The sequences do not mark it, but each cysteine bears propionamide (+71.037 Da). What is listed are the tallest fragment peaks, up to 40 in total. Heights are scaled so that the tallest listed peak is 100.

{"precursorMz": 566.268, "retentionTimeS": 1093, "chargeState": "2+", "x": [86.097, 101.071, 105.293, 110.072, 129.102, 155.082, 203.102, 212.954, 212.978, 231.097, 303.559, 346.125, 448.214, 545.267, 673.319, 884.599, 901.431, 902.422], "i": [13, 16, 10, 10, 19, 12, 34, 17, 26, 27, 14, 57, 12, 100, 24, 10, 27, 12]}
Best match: TEDLQPGSER
Confidence: 0.99
Could also be: none found
Molecular formula: C45H74N14O20; Calculated mass: 1130.5204 Da; Measured neutral mass: 1130.521 Da; Residues whose order the peaks leave open: T1-E2, G7-R10
Peaks accounted for: 545.27 is y5, 346.13 is b3, 203.10 is a2, 901.43 is y8, 231.10 is b2, 673.32 is y6, 101.07 is imm. Q, 86.10 is imm. L/I, 155.08 is int. PG, 448.21 is y4

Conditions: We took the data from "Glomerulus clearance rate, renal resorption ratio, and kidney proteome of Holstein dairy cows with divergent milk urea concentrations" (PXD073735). The sample was prepared from Bos taurus. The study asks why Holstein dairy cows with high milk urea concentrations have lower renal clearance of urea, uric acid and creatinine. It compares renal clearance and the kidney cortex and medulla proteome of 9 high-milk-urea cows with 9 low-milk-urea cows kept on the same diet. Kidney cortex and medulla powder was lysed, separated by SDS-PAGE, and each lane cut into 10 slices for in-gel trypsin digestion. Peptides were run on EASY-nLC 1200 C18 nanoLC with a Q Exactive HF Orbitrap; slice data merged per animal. The sample: strain: German Holstein; material: kidney cortex and medulla; medium: total mixed ration, 15% crude protein. Digestion protease: trypsin. Recorded on Q Exactive HF.